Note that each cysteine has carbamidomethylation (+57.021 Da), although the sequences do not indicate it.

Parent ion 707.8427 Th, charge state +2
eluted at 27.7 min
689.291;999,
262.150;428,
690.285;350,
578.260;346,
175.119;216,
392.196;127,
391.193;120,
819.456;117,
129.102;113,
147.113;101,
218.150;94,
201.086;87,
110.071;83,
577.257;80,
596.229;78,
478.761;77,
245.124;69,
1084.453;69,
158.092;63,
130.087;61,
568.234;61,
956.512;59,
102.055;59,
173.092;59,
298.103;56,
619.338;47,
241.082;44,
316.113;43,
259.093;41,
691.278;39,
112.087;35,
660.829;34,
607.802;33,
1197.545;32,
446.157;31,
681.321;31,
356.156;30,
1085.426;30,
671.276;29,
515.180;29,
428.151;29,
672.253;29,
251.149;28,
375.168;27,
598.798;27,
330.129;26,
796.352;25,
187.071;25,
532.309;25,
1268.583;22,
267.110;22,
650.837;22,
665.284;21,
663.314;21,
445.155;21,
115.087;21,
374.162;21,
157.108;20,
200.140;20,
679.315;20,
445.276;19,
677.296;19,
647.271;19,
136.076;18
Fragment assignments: 819.456 y(9) | 129.102 y(1)-H2O | 147.113 y(1) | 218.150 y(2) | 201.086 b(2) | 110.071 Imm-H | 596.229 b(5) | 478.761 y(10)++ | 1084.453 b(11) | 130.087 y(1)-NH3 | 568.234 a(5) | 956.512 y(10) | 102.055 Imm-E | 173.092 a(2) | 619.338 y(7) | 607.802 y(12)++ | 1197.545 b(12) | 598.798 y(12)-H2O++ | 330.129 b(3) | 796.352 b(7) | 532.309 y(6) | 1268.583 b(13) | 663.314 y(13)-H2O++ | 200.140 y(2)-H2O | 445.276 y(5)
Potential peptides:
#1 AEEEHLSSSGGLAK [0.99]
Modified residues: none; Elemental formula: C58H95N17O24; Error: -1.9 ppm; Matched intensity: 28%; Cleavages seen: 10 of 13; Source protein: Rho GTPase-activating protein 29 (ARHGAP29, Q52LW3); Location: 349-362; Organism: Homo sapiens; Order not shown by the fragments: A1-E2, L6-S7

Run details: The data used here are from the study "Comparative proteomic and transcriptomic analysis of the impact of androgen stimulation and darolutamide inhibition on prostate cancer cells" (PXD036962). The sample was taken from Homo sapiens. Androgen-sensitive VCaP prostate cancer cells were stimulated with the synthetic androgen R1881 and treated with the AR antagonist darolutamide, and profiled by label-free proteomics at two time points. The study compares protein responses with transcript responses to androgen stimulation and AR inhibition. The sample: strain: VCaP; material: prostate cancer cell line. Digestion of the proteins employed trypsin. The spectra come from Q Exactive Plus, and fragmentation was by HCD.